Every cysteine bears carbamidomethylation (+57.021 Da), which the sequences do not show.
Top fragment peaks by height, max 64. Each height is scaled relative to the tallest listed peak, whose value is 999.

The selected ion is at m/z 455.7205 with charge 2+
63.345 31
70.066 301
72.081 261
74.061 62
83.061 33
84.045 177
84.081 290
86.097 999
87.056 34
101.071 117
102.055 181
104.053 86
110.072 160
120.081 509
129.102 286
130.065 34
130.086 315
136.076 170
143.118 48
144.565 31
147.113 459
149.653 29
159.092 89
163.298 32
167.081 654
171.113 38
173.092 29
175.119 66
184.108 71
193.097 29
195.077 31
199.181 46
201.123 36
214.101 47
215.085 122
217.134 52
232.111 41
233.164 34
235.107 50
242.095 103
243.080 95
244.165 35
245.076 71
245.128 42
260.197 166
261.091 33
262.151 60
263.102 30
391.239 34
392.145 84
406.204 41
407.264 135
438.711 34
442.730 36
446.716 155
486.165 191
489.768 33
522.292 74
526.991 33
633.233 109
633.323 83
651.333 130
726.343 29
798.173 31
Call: QMEDFLK - almost certain
Mass error: -0.2 ppm | Share of listed intensity explained: 63% | Bond coverage: 5 of 6 | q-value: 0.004 | Observed mass: 909.426 Da
Peak labels: 84.05: imm E-H2O | 84.08: imm K-NH3 | 86.10: imm L/I | 101.07: a1 | 102.06: imm E | 104.05: imm M | 120.08: imm F | 129.10: y1-H2O | 130.09: y1-NH3 | 147.11: y1 | 232.11: a2 | 235.11: int DF-CO | 242.10: b2-H2O | 243.08: b2-NH3 | 245.08: int ED | 260.20: y2 | 261.09: int ME | 263.10: int DF | 392.15: int EDF | 407.26: y3 | 446.72: p-H2O++ | 486.17: b4-H2O | 522.29: y4 | 633.23: b5-H2O | 633.32: y5-H2O | 651.33: y5

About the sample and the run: Species sampled: Dicentrarchus labrax. The sample: material: liver; time: 85 days of feeding. Digestion enzyme: trypsin. Mass spectrometer: Q Exactive.